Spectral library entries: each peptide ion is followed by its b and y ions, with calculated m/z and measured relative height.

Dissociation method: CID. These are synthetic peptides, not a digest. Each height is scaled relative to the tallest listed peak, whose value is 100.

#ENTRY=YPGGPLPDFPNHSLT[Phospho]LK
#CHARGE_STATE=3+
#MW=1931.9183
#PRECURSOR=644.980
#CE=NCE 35
         m/z    Rel. Int.   assignment
     260.197           11           y2
     261.123            4           b2
     318.145            2           b3
     375.166            6           b4
     389.697            1       y6(2+)
     441.211            2           y3
     446.718            7       y7(2+)
     472.219            3           b5
     495.244            7       y8(2+)
     554.295           13           y4
     568.779          100       y9(2+)
     585.303            5           b6
     626.292           40      y10(2+)
     674.818            9      y11(2+)
     682.356            4           b7
     690.323           18      b13(2+)
     731.361           10      y12(2+)
     746.865            2      b14(2+)
     778.386            3           y6
     779.887           10      y13(2+)
     797.383           75           b8
     808.398            3      y14(2+)
     836.908           31      y15(2+)
     885.435           11      y16(2+)
     892.429            5           y7
     893.914            8      b16(2+)
     944.451            7           b9
     989.482            3           y8
    1155.547            1          b11
END

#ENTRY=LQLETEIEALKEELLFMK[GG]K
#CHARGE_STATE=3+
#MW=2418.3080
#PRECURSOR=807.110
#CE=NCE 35
         m/z    Rel. Int.   assignment
     242.150           11           b2
     355.234            4           b3
     389.251            5           y2
     390.725            2       y5(2+)
     484.277            5           b4
     520.291           12           y3
     576.310            1       y8(2+)
     585.324            3           b5
     634.858            4      b11(2+)
     640.358            6       y9(2+)
     667.360           29           y4
     696.900            4      y10(2+)
     699.380            5      b12(2+)
     714.367            4           b6
     732.418           11      y11(2+)
     763.901           22      b13(2+)
     780.444           19           y5
     796.939            4      y12(2+)
     820.443            7      b14(2+)
     827.451            3           b7
     853.482            5      y13(2+)
     876.985            7      b15(2+)
     893.528            6           y6
     918.003           13      y14(2+)
     950.519            4      b16(2+)
     956.494            3           b8
     968.527           16      y15(2+)
    1016.040            4      b17(2+)
    1022.570            5           y7
    1027.531            4           b9
    1033.048           67      y16(2+)
    1089.590          100      y17(2+)
    1137.109            3      b18(2+)
    1140.615            4          b10
    1151.613            3           y8
    1153.619            7      y18(2+)
    1268.710            2          b11
    1279.708            1           y9
END

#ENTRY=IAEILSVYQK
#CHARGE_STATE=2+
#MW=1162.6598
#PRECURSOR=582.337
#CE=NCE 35
         m/z    Rel. Int.   assignment
     185.128           14           b2
     275.171            3           y2
     314.171           28           b3
     369.213            2       y6(2+)
     427.255           40           b4
     438.235           32           y3
     490.277           17       y8(2+)
     525.795            3       y9(2+)
     537.303           20           y4
     540.339           51           b5
     624.335          100           y5
     627.371            9           b6
     726.440            7           b7
     737.419           68           y6
     850.503           29           y7
     889.503            3           b8
     979.546           45           y8
    1017.562           10           b9
    1050.583            7           y9
END

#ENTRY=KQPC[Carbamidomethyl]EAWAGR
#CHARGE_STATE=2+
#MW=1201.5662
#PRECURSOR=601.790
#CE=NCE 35
         m/z    Rel. Int.   assignment
     257.161            9           b2
     303.178            6           y3
     473.714           11       y8(2+)
     489.257            9           y4
     537.743            9       y9(2+)
     560.294            6           y5
     946.420          100           y8
    1074.479            9           y9
END

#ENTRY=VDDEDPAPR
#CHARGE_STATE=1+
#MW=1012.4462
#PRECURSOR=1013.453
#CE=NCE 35
         m/z    Rel. Int.   assignment
     440.262          100           y4
     555.289            3           y5
     684.331           13           y6
     742.289            3           b7
     799.358           31           y7
END

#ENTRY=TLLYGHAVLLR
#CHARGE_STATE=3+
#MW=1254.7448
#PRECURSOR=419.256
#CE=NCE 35
         m/z    Rel. Int.   assignment
     215.139           11           b2
     328.223            2           b3
     383.240            2       y7(2+)
     464.772           12       y8(2+)
     521.314          100       y9(2+)
     577.856            2      y10(2+)
END

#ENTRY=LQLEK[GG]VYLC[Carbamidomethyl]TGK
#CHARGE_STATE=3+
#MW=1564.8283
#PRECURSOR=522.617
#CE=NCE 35
         m/z    Rel. Int.   assignment
     204.134            3           y2
     242.150           38           b2
     289.652            5       y5(2+)
     305.182            6           y3
     355.234           13           b3
     363.711            5       b5(2+)
     371.184           39       y6(2+)
     413.245           13       b6(2+)
     420.718            7       y7(2+)
     465.213           62           y4
     484.277           38           b4
     494.777           32       b7(2+)
     541.787           13       y8(2+)
     551.319           18       b8(2+)
     578.297           87           y5
     606.308           13       y9(2+)
     631.334            5       b9(2+)
     662.850          100      y10(2+)
     681.858            2      b10(2+)
     710.369            1      b11(2+)
     726.414           18           b5
     741.360           95           y6
     825.483           23           b6
     840.428           10           y7
     988.546            4           b7
END

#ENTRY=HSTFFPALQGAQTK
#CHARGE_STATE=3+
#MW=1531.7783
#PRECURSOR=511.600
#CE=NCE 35
         m/z    Rel. Int.   assignment
     147.113            2           y1
     225.098           11           b2
     237.111            4       b4(2+)
     248.160           11           y2
     310.645            4       b5(2+)
     316.672           21       y6(2+)
     326.146            2           b3
     359.171           38       b6(2+)
     373.214           26       y7(2+)
     376.219           11           y3
     394.690           48       b7(2+)
     408.732            2       y8(2+)
     447.256           22           y4
     451.232          100       b8(2+)
     457.259           45       y9(2+)
     473.214           18           b4
     504.278           72           y5
     530.793           10      y10(2+)
     543.772           35      b10(2+)
     579.291           28      b11(2+)
     604.327            5      y11(2+)
     620.283           72           b5
     632.336           90           y6
     643.320           25      b12(2+)
     654.851            9      y12(2+)
     693.844           31      b13(2+)
     698.367            2      y13(2+)
     717.336            3           b6
     745.420           24           y7
     788.373           87           b7
     816.457            6           y8
     901.457           15           b8
     913.510            4           y9
END

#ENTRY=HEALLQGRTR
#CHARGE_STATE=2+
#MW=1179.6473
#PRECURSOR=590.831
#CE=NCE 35
         m/z    Rel. Int.   assignment
     175.119            6           y1
     267.109           25           b2
     276.167            9           y2
     338.146            9           b3
     375.201            3       b7(2+)
     422.262            6       y7(2+)
     432.268            6           y3
     451.230           16           b4
     453.251            9       b8(2+)
     457.780          100       y8(2+)
     489.289           19           y4
     503.775           19       b9(2+)
     522.301           28       y9(2+)
     564.314           78           b5
     617.348            9           y5
     692.373           16           b6
     730.432           25           y6
     749.394            6           b7
     843.516           12           y7
     905.495            9           b8
     914.553           22           y8
    1006.543           12           b9
    1043.596            6           y9
END